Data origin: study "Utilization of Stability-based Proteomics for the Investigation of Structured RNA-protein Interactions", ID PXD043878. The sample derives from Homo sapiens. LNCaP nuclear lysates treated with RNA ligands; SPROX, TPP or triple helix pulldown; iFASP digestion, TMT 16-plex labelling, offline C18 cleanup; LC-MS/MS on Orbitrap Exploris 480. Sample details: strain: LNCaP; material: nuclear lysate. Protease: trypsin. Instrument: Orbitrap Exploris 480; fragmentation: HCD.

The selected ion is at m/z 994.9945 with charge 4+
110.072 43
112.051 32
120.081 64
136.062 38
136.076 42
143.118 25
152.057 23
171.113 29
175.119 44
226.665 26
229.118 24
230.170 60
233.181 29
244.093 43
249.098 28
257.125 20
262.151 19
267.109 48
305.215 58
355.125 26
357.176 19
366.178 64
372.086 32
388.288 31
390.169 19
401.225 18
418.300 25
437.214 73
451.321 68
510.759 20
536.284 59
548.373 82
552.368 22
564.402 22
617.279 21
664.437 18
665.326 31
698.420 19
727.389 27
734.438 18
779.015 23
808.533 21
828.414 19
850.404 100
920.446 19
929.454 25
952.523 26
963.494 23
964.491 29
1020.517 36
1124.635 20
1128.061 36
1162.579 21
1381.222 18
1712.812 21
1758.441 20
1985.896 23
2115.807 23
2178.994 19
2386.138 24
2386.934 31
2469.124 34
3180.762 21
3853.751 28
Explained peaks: 110.072 [imm H], 120.081 [imm F], 175.119 [y1], 249.098 [b2-H2O], 267.109 [b2], 305.215 [tag ion], 357.176 [int LDQ], 366.178 [b3], 437.214 [b4], 510.759 [b10++], 536.284 [b5], 664.437 [y3], 665.326 [b6], 727.389 [y12++], 828.414 [y14++], 850.404 [b8], 920.446 [y16-NH3++], 963.494 [b9], 1020.517 [b10], 1124.635 [y9], 1128.061 [y20++]
Candidates, best first: {"[+42.0106]-SHVAVENALGLDQQFAGLDLNSSDNQSGGSTASK[+304.2071]GR": 0.90}
PTMs: acetylation on the N-terminus and a TMTpro tag on K34
Monoisotopic mass: 3975.9483 Da
Matched intensity: 41%
Backbone bonds with an ion: 14 of 35
Protein match: ATP-dependent RNA helicase DDX3X (DDX3X, O00571)
Organism: Homo sapiens
Order not fixed by the main ion series: S1-H2, N7-A8, L11-A16, G17-S22, S23-D24, N25-S27, G28-S33, K34-G35